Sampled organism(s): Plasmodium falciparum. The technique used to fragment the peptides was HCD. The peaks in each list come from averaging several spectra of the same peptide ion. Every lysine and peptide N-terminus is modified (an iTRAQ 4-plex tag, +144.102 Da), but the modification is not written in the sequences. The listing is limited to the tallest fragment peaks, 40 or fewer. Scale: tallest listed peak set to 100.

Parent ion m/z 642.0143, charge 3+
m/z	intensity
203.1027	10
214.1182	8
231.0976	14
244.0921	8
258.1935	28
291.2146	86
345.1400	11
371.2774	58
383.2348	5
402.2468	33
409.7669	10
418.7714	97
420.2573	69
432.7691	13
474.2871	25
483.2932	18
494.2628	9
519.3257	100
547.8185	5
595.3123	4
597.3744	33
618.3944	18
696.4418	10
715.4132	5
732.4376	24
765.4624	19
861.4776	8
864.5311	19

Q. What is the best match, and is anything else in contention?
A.
#1 IIPEVS(ph)VTENVVEK - confident

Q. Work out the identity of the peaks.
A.
* 519.33 = y3
* 291.21 = y1
* 420.26 = y2
* 371.28 = b2
* 597.37 = b4
* 402.25 = y2-H2O
* 258.19 = b1
* 732.44 = y5
* 864.53 = b7-H3PO4
* 765.46 = b6-H3PO4
* 618.39 = y4
* 231.10 = internal TE
* 345.14 = internal TEN
* 203.10 = internal TE-CO
* 696.44 = b5
* 244.09 = internal EN
* 861.48 = y6
* 214.12 = internal NV
* 715.41 = y5-NH3

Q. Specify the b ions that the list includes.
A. b1, b2, b4 and b5.